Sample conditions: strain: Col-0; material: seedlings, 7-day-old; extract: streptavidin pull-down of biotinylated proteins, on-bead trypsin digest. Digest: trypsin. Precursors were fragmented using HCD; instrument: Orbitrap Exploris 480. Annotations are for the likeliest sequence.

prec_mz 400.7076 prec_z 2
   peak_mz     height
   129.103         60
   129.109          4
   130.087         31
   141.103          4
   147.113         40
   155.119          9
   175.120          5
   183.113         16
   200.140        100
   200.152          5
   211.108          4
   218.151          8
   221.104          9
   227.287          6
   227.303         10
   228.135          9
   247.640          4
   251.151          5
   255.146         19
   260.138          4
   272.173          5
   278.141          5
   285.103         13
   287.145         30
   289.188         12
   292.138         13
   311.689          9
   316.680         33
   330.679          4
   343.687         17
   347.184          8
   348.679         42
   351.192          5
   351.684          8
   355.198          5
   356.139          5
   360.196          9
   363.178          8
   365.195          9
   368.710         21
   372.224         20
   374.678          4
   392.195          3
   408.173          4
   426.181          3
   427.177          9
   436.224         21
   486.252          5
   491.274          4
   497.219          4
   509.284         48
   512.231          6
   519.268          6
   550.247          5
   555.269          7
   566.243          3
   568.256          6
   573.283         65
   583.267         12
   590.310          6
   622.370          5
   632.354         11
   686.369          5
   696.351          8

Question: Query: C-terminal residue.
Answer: K (lysine).

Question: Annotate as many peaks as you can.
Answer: {"y1+": 147.113, "y2+": 218.151, "y3+": 289.188, "y4+": 436.224, "y5+": 573.283, "y5++": 287.145, "y6+": 686.369, "y6++": 343.687, "b2+": 228.135, "b3+": 365.195, "b4+": 512.231, "b5+": 583.267, "b5++": 292.138, "y1-H2O+": 129.103, "y1-NH3+": 130.087, "y4-CH4SO+": 372.224, "y5-CH4SO+": 509.284, "y5-CH4SO++": 255.146, "y6-CH4SO+": 622.370, "y6-CH4SO++": 311.689, "b2-NH3+": 211.108, "b3-H2O+": 347.184, "b5-CH4SO+": 519.268, "b5-NH3+": 566.243, "b6-CH4SO+": 590.310, "a2+": 200.140, "a5+": 555.269, "precursor-CH4SO++": 368.710, "precursor-NH3++": 392.195, "int. LH": 251.151, "int. HM(ox)": 285.103, "int. HM(ox)A": 356.139, "int. HM(ox)AA": 427.177}

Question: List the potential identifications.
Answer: NLHM(ox)AAK
Estimated confidence: 0.99
Next best: none found

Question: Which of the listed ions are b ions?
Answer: b2, b3, b4 and b5.

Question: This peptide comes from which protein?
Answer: Methylcrotonoyl-CoA carboxylase beta chain, mitochondrial (MCCB, Q9LDD8), residues 311 to 317; number of other genes with the same peptide: 1.

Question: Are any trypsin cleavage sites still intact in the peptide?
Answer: The peptide contains none.

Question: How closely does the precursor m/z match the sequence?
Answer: From the calculated m/z, 400.7078, an error of -0.5 ppm follows.